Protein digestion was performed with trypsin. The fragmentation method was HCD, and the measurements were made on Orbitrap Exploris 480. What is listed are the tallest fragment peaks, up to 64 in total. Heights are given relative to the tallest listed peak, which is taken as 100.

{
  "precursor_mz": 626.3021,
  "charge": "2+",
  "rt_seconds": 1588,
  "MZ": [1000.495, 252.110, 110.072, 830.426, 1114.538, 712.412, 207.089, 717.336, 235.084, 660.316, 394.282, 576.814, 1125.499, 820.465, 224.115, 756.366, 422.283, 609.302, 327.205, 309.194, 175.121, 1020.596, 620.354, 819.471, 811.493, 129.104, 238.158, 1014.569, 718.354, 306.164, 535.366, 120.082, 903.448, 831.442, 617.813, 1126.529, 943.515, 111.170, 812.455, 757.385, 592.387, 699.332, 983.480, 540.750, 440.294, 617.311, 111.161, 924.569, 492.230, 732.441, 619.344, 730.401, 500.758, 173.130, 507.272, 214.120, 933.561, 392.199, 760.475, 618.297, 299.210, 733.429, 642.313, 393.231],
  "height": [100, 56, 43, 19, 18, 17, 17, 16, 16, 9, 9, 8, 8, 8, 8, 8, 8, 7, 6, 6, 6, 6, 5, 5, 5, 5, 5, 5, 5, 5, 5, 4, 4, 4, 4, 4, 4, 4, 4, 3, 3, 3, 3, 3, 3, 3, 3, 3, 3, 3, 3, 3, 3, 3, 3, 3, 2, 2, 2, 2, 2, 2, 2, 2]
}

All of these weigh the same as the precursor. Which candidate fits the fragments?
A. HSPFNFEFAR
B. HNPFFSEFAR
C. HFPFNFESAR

B, which is HNPFFSEFAR.

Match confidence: 0.99
Identified fragments:
* 1000.50 = y8
* 252.11 = b2
* 110.07 = immonium H
* 1114.54 = y9
* 235.08 = b2-NH3
* 224.12 = a2
* 756.37 = y6
* 609.30 = y5
* 175.12 = y1
* 120.08 = immonium F
* 903.45 = y7
* 983.48 = y8-NH3
* 492.23 = y8-NH3++
* 500.76 = y8++
* 392.20 = internal-PFF
* 393.23 = y3